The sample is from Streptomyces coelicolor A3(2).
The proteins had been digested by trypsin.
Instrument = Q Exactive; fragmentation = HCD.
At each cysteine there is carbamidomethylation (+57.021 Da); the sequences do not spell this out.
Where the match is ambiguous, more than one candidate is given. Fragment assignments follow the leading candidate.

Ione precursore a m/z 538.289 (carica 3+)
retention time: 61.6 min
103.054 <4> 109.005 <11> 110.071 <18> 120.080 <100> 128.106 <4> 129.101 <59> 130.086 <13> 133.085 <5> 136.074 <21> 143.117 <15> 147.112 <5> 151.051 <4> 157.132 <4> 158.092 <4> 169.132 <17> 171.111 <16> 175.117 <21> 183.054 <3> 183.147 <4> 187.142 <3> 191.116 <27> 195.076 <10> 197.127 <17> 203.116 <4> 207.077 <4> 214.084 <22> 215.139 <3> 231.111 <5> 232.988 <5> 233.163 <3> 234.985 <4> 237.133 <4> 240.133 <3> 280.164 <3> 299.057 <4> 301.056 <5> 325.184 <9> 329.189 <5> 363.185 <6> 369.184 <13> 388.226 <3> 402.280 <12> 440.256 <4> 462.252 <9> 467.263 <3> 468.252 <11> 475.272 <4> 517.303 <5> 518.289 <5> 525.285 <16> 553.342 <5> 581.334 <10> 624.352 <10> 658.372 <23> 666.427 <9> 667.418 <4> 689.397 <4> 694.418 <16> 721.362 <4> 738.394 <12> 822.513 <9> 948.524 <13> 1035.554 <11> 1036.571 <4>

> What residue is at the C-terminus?
Arginine, R.

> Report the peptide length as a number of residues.
Residues: 14.

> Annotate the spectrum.
ion	m/z
y1+ +R	175.117
y3+ +VN	388.226
y4+ +H	525.285
y5+ +V	624.352
y6+ +N	738.394
y8+ +PL	948.524
y9+ +S	1035.554
y9++	518.289
b2+ +VA	171.111
y1-NH3+	158.092
y6-NH3+	721.362
a2+	143.117
int PLN	325.184
immonium H	110.071
immonium F	120.080

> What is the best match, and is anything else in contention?
1) VAIFM(ox)SPLNVHVNR (confident)

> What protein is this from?
Phosphatidylserine decarboxylase proenzyme (psd, Q9ZBK6), residues 97 to 110.